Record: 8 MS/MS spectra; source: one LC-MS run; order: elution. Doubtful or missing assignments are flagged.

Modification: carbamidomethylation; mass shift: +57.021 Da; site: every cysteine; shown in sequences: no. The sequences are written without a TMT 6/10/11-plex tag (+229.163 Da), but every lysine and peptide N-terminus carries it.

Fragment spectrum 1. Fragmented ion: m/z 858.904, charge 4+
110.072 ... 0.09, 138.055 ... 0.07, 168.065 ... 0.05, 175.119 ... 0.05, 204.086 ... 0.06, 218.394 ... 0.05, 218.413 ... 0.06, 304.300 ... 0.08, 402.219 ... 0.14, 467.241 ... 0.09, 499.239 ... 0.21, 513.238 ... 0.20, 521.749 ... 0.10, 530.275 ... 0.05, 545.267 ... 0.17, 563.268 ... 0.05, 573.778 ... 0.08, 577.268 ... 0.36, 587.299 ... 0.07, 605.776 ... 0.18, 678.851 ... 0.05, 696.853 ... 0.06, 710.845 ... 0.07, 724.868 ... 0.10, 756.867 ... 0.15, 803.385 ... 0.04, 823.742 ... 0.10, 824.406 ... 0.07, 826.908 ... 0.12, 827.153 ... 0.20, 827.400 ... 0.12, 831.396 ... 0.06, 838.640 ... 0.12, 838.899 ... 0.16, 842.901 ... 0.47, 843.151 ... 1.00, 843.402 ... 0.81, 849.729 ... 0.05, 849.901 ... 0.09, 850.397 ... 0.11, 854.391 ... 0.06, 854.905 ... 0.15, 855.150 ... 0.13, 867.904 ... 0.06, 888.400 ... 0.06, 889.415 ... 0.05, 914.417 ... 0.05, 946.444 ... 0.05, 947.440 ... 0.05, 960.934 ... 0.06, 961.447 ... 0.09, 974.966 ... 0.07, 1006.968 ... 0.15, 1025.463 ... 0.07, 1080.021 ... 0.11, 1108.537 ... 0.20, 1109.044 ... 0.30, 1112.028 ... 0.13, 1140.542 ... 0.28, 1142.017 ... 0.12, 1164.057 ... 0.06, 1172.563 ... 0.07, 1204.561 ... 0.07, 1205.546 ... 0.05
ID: unassigned

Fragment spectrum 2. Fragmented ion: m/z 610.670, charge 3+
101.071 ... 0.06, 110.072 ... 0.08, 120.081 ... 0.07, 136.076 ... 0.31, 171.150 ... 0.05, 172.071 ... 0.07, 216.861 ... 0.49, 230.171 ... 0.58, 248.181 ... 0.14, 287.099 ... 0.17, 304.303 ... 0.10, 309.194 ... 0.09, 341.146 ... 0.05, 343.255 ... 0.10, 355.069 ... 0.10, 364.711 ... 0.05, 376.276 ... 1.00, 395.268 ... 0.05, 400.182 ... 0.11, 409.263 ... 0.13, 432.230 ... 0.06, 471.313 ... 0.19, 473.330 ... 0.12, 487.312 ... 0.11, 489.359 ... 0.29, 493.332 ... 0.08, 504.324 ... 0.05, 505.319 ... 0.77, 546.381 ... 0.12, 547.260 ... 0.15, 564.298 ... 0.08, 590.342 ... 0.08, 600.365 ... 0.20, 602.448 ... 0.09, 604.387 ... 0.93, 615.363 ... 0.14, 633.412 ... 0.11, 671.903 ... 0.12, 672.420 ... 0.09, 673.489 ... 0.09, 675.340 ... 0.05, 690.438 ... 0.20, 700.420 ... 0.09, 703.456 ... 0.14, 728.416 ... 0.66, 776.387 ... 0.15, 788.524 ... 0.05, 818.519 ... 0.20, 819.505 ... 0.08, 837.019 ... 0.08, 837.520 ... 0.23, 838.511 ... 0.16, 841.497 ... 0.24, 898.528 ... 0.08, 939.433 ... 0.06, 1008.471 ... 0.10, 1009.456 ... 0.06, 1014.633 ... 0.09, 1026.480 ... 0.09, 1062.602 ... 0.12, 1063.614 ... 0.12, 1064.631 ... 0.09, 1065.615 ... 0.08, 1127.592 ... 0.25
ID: CVEGTYSLGSGIK as its M+1 isotope, secure
Modified residues: only the fixed ones
Monoisotopic mass: 1827.9806 Da
Cleavages seen: 9 of 12
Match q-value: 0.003
Explained peaks: 136.076 (imm Y); 230.171 (cleaved tag); 376.276 (y1); 489.359 (y2); 546.381 (y3); 633.412 (y4); 672.420 (y5-H2O); 675.340 (b4); 690.438 (y5); 776.387 (b5); 939.433 (b6); 1008.471 (b7-H2O); 1026.480 (b7)

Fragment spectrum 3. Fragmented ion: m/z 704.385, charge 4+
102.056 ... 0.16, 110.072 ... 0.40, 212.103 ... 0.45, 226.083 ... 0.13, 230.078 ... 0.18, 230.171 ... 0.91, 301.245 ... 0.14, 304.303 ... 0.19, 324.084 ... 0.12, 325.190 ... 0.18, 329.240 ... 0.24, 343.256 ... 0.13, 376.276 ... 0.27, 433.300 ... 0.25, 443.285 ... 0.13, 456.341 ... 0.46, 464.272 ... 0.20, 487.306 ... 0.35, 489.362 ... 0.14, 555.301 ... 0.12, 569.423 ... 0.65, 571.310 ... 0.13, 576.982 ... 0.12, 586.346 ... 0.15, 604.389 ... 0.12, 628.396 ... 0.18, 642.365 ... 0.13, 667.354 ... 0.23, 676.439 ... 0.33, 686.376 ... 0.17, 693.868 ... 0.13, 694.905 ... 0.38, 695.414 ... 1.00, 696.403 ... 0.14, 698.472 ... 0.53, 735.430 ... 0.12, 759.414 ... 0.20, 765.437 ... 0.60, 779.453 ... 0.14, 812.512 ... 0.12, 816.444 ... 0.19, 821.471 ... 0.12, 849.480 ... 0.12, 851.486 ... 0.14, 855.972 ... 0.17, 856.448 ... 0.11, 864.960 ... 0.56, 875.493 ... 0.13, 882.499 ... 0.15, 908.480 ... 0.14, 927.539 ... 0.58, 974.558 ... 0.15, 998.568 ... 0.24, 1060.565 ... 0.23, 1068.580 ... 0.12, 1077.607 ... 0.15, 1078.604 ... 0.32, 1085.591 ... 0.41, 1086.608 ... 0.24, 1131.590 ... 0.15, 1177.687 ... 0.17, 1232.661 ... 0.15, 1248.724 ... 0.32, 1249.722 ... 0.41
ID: LLLENDASPNLATTAGHTPLHTAAR as its M+1 isotope, secure
Modified residues: only the fixed ones
Monoisotopic mass: 2812.5034 Da
Cleavages seen: 16 of 24
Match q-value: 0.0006
Protein: Ankyrin 1 (Ank1, A0A8I5ZJ94)
Explained peaks: 102.056 (imm E); 110.072 (imm H); 212.103 (internal PN); 230.078 (internal ND); 230.171 (cleaved tag); 325.190 (internal PNL); 343.256 (b1); 456.341 (b2); 555.301 (y5); 569.423 (b3); 576.982 (y17 3+); 667.354 (y13 2+); 693.868 (y14-H2O 2+); 698.472 (b4); 759.414 (y15 2+); 765.437 (y7); 812.512 (b5); 816.444 (y16 2+); 855.972 (y17-H2O 2+); 856.448 (y17-NH3 2+); 864.960 (y17 2+); 908.480 (y18 2+); 927.539 (b6); 998.568 (b7); 1060.565 (y10); 1068.580 (b8-NH3); 1085.591 (b8); 1131.590 (y11); 1232.661 (y12)

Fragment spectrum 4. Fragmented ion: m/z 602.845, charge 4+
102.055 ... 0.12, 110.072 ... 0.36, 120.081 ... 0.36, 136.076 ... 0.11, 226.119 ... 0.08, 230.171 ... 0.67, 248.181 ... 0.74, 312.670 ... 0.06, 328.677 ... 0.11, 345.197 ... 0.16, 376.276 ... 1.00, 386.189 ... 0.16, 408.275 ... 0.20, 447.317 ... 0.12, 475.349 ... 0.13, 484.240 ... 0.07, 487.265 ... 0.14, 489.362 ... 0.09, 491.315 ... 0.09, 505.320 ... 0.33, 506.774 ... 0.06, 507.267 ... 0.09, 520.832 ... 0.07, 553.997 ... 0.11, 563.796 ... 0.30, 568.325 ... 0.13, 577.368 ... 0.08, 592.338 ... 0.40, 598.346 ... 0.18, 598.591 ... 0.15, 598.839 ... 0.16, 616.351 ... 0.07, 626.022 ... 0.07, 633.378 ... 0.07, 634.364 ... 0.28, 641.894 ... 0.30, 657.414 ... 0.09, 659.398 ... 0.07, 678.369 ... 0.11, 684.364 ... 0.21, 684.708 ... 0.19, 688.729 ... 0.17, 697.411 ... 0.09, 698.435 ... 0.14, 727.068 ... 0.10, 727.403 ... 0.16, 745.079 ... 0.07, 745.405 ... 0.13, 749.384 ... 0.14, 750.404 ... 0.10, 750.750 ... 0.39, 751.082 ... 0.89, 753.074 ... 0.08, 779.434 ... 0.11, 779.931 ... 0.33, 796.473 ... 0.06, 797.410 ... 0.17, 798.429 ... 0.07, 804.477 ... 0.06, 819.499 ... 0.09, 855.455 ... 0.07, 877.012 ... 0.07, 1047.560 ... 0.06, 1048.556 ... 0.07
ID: DIKPQLELIEDEEK, carrying a sodium ion in place of a proton (+21.982 Da) at an undetermined site, probable
Protein: Microtubule-associated protein 1B (Map1b, P15205)
Explained peaks: 102.055 (imm E); 230.171 (cleaved tag); 345.197 (b1); 376.276 (y1); 386.189 (y4 2+); 408.275 (b3 2+); 505.320 (y2); 520.832 (b5 2+); 563.796 (y7 2+); 577.368 (b6 2+); 598.346 (prec-H2O 4+); 598.591 (prec-NH3 4+); 598.839 (prec-NH3 4+ isotope); 616.351 (y3-H2O); 633.378 (b7-NH3 2+); 634.364 (y3); 641.894 (b7 2+); 688.729 (y13 3+); 698.435 (b8 2+); 797.410 (y11 2+); 819.499 (b10 2+)

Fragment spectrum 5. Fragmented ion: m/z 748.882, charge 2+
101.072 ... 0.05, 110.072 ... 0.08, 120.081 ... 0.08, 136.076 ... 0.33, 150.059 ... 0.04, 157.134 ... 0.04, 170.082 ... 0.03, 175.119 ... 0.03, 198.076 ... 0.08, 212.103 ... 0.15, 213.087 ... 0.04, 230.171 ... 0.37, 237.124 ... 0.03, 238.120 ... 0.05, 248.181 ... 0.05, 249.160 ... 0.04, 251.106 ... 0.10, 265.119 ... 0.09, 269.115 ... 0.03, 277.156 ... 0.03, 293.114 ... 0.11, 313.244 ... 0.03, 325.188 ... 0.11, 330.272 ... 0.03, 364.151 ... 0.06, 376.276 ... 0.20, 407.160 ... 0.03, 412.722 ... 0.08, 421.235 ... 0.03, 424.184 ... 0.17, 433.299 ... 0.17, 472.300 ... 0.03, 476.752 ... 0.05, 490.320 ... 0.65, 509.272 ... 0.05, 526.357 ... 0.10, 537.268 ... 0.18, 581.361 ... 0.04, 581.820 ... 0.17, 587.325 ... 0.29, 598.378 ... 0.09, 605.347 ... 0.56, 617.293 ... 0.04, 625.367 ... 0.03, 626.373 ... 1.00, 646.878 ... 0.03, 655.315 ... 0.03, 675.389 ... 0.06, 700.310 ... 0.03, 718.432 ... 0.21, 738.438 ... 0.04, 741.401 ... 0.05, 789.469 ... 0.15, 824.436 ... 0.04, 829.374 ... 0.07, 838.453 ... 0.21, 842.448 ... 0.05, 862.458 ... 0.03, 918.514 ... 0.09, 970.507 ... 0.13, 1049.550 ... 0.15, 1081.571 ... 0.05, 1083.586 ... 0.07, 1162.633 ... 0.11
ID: EIDPGTQLYTM, probable
Modified residues: only the fixed ones
Monoisotopic mass: 1495.7431 Da
Cleavages seen: 8 of 10
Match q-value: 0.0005
Protein: CD166 antigen (Alcam, O35112)
Explained peaks: 101.072 (imm Q); 136.076 (imm Y); 150.059 (y1); 230.171 (cleaved tag); 251.106 (y2); 472.300 (b2); 587.325 (b3); 655.315 (y5); 741.401 (b5); 824.436 (b6-H2O); 842.448 (b6); 970.507 (b7); 1083.586 (b8)

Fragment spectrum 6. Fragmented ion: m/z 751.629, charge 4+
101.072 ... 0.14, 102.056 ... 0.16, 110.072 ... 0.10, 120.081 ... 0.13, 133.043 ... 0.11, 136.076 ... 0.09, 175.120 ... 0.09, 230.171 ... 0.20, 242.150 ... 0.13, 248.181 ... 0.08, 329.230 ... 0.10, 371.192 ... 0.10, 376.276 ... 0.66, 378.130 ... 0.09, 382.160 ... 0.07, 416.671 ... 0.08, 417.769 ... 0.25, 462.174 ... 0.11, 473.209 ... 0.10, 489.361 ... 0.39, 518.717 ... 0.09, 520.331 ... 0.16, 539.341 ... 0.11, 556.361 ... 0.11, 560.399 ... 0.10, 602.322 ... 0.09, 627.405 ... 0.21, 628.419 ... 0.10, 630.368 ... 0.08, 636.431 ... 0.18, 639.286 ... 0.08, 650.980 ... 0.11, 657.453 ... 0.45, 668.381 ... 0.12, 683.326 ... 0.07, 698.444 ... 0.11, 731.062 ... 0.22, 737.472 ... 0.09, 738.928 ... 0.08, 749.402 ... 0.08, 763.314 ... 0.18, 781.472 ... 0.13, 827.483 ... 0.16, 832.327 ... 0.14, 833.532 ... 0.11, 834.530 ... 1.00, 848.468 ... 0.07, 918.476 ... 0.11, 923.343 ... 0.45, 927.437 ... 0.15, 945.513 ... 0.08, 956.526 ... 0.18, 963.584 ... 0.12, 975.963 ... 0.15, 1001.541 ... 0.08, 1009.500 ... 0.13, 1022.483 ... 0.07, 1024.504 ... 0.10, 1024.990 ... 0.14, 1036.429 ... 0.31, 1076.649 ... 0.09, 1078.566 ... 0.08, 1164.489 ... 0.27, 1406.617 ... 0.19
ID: ALAAAAEEPPPADTPAASVSAFDLGEQR and a sodium ion in place of a proton (+21.982 Da), position not fixed by the fragments, uncertain
Explained peaks: 101.072 (imm Q); 102.056 (imm E); 120.081 (imm F); 175.120 (y1); 230.171 (cleaved tag); 556.361 (b4); 602.322 (y5); 627.405 (b5); 698.444 (b6); 827.483 (b7); 927.437 (y18 2+); 956.526 (b8); 975.963 (y19 2+); 1022.483 (y9); 1024.504 (y20 2+)

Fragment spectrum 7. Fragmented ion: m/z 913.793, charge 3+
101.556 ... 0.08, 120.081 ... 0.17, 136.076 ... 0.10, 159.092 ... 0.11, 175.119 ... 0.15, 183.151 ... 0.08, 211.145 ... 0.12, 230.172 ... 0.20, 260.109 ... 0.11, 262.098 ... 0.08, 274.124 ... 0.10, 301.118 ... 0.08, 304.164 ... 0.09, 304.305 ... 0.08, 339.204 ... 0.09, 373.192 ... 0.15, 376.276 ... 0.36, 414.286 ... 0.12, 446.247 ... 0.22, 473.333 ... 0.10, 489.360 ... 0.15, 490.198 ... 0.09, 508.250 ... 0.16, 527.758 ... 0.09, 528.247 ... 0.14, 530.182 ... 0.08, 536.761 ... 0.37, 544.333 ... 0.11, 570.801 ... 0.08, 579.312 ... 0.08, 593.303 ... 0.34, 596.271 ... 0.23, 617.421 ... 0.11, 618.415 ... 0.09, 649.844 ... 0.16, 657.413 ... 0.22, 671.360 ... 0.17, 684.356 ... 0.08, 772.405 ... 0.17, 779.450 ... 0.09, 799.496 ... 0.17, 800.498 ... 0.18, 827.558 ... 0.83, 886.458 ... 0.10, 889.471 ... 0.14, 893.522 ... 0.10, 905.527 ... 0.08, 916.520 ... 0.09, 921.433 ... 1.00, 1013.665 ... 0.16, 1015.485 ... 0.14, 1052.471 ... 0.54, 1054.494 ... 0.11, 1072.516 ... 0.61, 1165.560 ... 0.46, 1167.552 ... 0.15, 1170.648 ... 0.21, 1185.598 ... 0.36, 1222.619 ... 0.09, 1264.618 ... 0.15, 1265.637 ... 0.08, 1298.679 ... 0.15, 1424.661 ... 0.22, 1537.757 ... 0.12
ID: TDPQTNEGILCVIM(+15.99)PLDYEER as its M+1 isotope, probable
Modified residues: oxidation on M14
Monoisotopic mass: 2737.3142 Da
Cleavages seen: 12 of 20
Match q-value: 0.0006
Protein: Desmocollin 2 (Dsc2, D3ZJR7)
Explained peaks: 136.076 (imm Y); 175.119 (y1); 230.172 (cleaved tag); 301.118 (internal NEG); 304.164 (y2); 373.192 (internal LCV); 446.247 (b2); 596.271 (y4); 671.360 (b4); 772.405 (b5); 886.458 (b6); 921.433 (y7); 1015.485 (b7); 1054.494 (b8-H2O); 1072.516 (b8); 1185.598 (b9); 1298.679 (b10)

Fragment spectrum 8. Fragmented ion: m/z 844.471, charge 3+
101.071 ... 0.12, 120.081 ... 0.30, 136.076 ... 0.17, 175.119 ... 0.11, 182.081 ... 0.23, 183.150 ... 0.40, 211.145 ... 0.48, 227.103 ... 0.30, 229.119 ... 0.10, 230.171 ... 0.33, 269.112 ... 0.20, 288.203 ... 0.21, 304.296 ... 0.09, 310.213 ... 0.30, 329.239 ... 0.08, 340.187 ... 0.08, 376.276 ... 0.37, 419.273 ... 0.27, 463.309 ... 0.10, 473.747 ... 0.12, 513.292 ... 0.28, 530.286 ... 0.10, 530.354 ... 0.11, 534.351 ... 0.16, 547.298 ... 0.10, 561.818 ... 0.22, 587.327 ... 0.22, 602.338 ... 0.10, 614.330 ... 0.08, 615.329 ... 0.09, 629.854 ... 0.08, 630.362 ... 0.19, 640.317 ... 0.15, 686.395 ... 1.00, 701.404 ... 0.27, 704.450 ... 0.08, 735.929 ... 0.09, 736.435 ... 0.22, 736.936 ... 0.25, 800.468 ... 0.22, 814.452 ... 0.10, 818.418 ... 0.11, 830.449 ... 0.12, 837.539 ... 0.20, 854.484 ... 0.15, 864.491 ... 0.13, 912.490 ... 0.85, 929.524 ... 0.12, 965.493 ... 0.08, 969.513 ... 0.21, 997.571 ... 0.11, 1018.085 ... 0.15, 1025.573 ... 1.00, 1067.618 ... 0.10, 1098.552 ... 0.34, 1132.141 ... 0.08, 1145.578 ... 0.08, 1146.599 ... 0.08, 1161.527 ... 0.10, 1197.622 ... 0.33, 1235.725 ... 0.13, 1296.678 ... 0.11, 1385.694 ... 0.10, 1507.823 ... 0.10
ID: VEEVPELPLVVEDKVESY, secure
Modified residues: only the fixed ones
Monoisotopic mass: 2530.3824 Da
Cleavages seen: 14 of 17
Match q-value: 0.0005
Explained peaks: 136.076 (imm Y); 182.081 (y1); 183.150 (internal LP-CO); 211.145 (internal LP); 227.103 (internal PE); 229.119 (internal EV); 230.171 (cleaved tag); 269.112 (y2); 310.213 (internal PLV); 329.239 (b1); 340.187 (internal PEL); 587.327 (b3); 602.338 (internal EDK); 686.395 (b4); 701.404 (internal VEDK); 854.484 (y5); 912.490 (b6); 969.513 (y6); 1018.085 (b14 2+); 1025.573 (b7); 1067.618 (b15 2+); 1098.552 (y7); 1132.141 (b16 2+); 1197.622 (y8); 1235.725 (b9); 1296.678 (y9)

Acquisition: The sample material stems from Rattus norvegicus. Protein cleavage by trypsin. Spectra were acquired by HCD fragmentation; the instrument was Q Exactive HF.